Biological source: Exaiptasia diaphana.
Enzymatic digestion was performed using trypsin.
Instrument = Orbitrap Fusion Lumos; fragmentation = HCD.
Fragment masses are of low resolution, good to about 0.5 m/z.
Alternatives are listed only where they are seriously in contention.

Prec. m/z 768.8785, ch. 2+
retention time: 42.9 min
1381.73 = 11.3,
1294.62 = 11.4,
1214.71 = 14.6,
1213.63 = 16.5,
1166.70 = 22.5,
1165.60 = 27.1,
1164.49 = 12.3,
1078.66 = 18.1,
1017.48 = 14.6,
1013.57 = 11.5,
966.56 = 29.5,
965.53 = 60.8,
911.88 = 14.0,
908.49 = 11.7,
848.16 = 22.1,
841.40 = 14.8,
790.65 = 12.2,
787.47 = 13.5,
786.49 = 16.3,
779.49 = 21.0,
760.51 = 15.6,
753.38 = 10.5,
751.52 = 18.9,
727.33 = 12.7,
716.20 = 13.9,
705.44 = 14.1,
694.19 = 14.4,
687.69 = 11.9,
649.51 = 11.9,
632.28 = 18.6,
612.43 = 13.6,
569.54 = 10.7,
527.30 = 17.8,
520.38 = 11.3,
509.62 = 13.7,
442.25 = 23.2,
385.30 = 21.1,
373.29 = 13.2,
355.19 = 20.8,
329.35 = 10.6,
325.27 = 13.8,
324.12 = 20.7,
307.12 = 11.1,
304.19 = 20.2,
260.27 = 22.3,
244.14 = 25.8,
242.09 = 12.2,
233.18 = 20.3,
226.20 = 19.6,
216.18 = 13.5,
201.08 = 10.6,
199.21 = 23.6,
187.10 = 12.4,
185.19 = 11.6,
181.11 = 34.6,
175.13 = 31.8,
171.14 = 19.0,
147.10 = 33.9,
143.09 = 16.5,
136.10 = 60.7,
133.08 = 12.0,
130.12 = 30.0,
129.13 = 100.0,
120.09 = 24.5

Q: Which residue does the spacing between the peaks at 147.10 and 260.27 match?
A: Spacing 113.17 -> leucine or isoleucine (L/I), residue mass 113.08.

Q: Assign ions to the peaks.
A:
| m/z | ion |
|---|---|
| 147.10 | y1+ +K |
| 260.27 | y2+ +I |
| 373.29 | y3+ +I |
| 520.38 | y4+ +F |
| 649.51 | y5+ +E |
| 786.49 | y6+ +H |
| 1013.57 | y8+ +NL |
| 1213.63 | y10+ +AE |
| 324.12 | b2+ +YC[Carbamidomethyl] |
| 751.52 | b6+ |
| 1017.48 | b8+ +HE |
| 1164.49 | b9+ +F |
| 129.13 | y1-H2O+ |
| 120.09 | Imm-F |
| 1214.71 | y10+ 13C |

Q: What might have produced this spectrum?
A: YC[Carbamidomethyl]AENLHEFIIK (near certain, 99%)

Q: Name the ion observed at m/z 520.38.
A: The ion observed at m/z 520.38 is y4+. It represents the last 4 residues (FIIK), charge 1+.

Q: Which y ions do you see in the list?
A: y1, y2, y3, y4, y5, y6, y8 and y10.